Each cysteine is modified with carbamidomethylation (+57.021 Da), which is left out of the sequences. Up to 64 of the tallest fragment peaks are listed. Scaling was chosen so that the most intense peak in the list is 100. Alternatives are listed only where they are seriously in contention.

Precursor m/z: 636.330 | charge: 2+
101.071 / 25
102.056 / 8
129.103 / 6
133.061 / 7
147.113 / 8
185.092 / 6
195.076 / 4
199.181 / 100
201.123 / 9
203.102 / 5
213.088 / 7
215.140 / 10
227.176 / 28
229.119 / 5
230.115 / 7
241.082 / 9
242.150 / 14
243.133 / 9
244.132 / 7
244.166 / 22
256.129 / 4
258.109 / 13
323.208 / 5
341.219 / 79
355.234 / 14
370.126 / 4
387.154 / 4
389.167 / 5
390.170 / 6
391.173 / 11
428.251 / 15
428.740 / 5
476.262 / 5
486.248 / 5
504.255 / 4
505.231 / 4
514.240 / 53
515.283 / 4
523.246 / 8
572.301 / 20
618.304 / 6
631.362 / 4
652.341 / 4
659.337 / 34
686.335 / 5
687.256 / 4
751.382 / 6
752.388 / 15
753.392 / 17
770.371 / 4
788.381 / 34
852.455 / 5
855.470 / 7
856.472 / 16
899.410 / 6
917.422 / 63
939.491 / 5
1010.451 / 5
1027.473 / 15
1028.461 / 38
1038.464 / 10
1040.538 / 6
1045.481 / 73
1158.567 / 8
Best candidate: IIQEESGSSPPK, firm
Molecular formula: C54H90N14O21 | Monoisotopic mass: 1270.6405 Da | Matched intensity: 75% | Cleavages seen: 11 of 11 | Precursor neutral mass: 1270.645 Da
Identified fragments:
101.071,Imm-Q
102.056,Imm-E
129.103,y1-H2O
147.113,y1
185.092,int SP
199.181,a2
227.176,b2
230.115,int QE-CO
242.150,int IQ
244.166,y2
258.109,int QE
323.208,y3-H2O
341.219,y3
355.234,b3
387.154,int QEE
428.251,y4
514.240,y10-H2O^2+
515.283,y5
523.246,y10^2+
572.301,y6
659.337,y7
770.371,y8-H2O
788.381,y8
899.410,y9-H2O
917.422,y9
1027.473,y10-H2O
1028.461,y10-NH3
1045.481,y10
1158.567,y11

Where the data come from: The sample: organism: Gallus gallus; fraction: high-pH fraction 7. The protease here was trypsin. The measurements used Q Exactive as the mass spectrometer and HCD for fragmentation.